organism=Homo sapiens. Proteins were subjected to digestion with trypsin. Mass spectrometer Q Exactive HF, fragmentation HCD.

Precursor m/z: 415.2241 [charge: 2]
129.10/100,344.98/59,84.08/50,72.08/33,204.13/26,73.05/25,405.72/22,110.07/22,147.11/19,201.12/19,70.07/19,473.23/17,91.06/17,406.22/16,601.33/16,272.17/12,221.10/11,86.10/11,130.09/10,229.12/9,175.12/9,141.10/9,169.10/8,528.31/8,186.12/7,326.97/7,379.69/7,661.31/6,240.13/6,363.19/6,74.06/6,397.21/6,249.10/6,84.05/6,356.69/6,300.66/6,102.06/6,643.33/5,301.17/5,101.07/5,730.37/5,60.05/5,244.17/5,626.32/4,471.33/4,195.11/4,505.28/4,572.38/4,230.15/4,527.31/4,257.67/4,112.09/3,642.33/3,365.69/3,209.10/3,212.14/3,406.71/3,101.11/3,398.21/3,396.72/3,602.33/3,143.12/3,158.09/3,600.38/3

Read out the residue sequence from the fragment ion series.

Charge 2+ and m/z 415.2241 put the neutral mass of the precursor at 828.434 Da.

y series, read from the C-terminus, beginning at water plus a proton (19.018):
y1 147.11: +128.09 = K
y2 204.13: +57.02 = G
y? 473.23: +269.10 = an unresolved gap
y? 601.33: +128.10 = K
y? 730.37: +129.04 = E
Going from the last y ion to the whole peptide (MH+): 99.07 = V

b ladder (N-terminus first), start = proton (1.007):
b2 229.12: +228.11 = a gap that may be D + L/I, or E + V, or M + P (this step gives no order)
b? 626.32: +397.20 = an unresolved gap
Gap between the last b ion and the whole peptide (MH+, less water): 185.11 = a gap that may be G + K (this step gives no order)

Result: VEK<gap 269.10>GK, incomplete where a mass is shown.

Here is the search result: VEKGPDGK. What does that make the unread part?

269.10 = GPD (calculated 269.101)
Whole peptide: calculated 828.434 Da, measured 828.434.

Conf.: high
Peak labels: Imm-P at 70.07, Imm-V at 72.08, Imm-E-H2O at 84.05, Imm-K-NH3 at 84.08, Imm-K at 101.11, Imm-E at 102.06, y1-H2O at 129.10, y1-NH3 at 130.09, y1 at 147.11, y2-H2O at 186.12, a2 at 201.12, y2 at 204.13, b2 at 229.12, y6++ at 301.17, y7-H2O++ at 356.69, y7++ at 365.69, b4-NH3 at 397.21, y4-H2O at 398.21, p-H2O++ at 406.22, p-NH3++ at 406.71, y5 at 473.23, y6 at 601.33, b6 at 626.32, y7 at 730.37